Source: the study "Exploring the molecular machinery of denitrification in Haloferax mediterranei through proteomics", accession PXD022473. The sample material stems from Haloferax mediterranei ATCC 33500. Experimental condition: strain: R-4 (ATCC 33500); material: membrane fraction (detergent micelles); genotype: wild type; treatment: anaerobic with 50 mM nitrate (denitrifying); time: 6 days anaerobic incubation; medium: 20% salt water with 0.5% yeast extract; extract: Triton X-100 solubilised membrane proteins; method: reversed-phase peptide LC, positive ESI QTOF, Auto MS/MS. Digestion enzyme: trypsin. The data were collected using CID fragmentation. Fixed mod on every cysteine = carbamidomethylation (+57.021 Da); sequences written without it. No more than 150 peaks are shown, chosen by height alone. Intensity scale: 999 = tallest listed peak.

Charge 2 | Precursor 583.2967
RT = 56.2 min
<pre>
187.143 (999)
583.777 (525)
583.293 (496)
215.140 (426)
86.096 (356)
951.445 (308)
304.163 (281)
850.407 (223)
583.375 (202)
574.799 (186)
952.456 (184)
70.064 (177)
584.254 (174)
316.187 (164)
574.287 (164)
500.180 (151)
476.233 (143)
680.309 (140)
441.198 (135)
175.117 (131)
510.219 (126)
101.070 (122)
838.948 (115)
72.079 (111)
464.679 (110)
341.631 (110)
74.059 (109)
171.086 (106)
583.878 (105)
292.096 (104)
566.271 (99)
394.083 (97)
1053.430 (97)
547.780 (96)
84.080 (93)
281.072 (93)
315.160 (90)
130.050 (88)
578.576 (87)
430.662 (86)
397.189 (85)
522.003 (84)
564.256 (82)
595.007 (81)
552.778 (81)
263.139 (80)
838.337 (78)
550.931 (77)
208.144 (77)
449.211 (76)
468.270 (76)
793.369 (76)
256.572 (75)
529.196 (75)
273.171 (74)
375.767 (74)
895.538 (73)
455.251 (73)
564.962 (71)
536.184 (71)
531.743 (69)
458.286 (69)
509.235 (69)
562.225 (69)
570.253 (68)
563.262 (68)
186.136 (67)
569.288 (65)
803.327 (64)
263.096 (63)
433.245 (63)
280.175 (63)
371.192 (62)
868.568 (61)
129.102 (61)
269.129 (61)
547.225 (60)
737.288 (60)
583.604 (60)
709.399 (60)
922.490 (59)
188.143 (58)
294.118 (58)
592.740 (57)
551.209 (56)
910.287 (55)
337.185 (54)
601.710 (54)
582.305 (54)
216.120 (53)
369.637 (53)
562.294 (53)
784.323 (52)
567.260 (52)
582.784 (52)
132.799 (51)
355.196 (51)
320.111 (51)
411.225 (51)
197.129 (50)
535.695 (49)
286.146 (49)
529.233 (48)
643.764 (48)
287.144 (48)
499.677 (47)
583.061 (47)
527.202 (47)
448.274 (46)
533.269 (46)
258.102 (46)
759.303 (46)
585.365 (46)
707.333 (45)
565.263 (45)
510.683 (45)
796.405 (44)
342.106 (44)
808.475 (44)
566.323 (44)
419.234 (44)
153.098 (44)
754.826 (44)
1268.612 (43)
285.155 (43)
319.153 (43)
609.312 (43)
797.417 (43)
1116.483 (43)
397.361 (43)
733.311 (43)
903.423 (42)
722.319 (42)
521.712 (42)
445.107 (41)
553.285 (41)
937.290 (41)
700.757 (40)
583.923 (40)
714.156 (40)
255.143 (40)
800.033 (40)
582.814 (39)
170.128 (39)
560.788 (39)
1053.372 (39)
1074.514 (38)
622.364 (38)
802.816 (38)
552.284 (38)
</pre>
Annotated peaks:
m/z 175.117: y1 +R
m/z 304.163: y2 +E
m/z 680.309: y5 +NFD
m/z 793.369: y6 +L
m/z 397.189: y6 2+
m/z 850.407: y7 +G
m/z 951.445: y8 +T
m/z 476.233: y8 2+
m/z 215.140: b2 +TL
m/z 316.187: b3 +T
m/z 286.146: y2-H2O
m/z 197.129: b2-H2O
m/z 355.196: b4-H2O
m/z 74.059: a1
m/z 187.143: a2
m/z 574.287: precursor-H2O 2+
m/z 583.293: precursor 2+
m/z 285.155: GLN internal
m/z 86.096: immonium L/I
m/z 952.456: y8 13C
Peptide matches:
  TLTGLNFDER (99%)
Precursor error: +1.2 ppm; Matched intensity: 33%; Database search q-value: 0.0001; From protein: Pyridoxal 5'-phosphate synthase subunit PdxS (snz1, I3R722); Order not fixed by the main ion series: T1-L2, N6-D8